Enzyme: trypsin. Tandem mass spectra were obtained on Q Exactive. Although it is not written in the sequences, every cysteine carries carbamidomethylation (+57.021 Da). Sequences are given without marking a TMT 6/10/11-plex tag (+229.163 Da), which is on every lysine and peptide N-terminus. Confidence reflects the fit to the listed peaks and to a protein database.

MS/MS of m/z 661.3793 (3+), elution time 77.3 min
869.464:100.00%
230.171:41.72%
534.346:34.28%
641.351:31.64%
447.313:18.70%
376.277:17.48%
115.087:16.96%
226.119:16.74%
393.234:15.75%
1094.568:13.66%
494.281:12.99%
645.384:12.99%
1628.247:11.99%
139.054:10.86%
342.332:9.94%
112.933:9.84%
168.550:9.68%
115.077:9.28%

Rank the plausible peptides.
YTFIDPQIIQSAK (99%)

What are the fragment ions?
226.119: internal-PQ, 230.171: tag ion, 376.277: y1, 393.234: b1, 447.313: y2, 494.281: b2, 534.346: y3, 641.351: b3, 645.384: y4-NH3, 869.464: b5, 1094.568: b7